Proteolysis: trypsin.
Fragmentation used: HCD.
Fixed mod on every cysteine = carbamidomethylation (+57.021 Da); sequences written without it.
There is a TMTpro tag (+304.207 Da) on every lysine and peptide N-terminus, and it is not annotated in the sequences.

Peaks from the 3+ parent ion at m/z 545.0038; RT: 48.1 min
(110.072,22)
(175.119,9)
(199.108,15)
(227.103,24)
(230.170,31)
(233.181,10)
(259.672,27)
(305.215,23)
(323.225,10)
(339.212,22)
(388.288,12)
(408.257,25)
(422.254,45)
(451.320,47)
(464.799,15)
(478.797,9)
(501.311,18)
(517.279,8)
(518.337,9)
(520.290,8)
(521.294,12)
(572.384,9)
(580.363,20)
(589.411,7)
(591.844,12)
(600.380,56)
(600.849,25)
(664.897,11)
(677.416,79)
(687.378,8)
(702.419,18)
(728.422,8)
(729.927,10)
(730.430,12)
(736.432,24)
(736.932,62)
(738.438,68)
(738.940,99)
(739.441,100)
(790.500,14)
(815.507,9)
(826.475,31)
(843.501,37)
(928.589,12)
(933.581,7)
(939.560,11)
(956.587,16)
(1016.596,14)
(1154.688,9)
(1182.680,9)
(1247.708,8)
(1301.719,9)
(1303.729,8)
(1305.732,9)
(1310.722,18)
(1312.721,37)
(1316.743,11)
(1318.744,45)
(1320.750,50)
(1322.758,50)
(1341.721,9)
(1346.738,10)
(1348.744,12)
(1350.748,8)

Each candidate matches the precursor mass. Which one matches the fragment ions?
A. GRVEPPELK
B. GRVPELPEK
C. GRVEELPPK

Pick B, GRVPELPEK. A count of matched b and y ions gives 9 for A, 14 for B and 6 for C.

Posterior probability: 0.99
Fragment matches: 451.320 = y1 | 580.363 = y2 | 677.416 = y3 | 339.212 = y3++ | 790.500 = y4 | 1016.596 = y6 | 518.337 = b2 | 259.672 = b2++ | 843.501 = b5 | 422.254 = b5++ | 956.587 = b6 | 478.797 = b6++ | 1182.680 = b8 | 591.844 = b8++ | 501.311 = b2-NH3 | 600.380 = b3-NH3 | 826.475 = b5-NH3 | 939.560 = b6-NH3 | 589.411 = a3 | 815.507 = a5 | 928.589 = a6 | 1154.688 = a8 | 305.215 = intact tag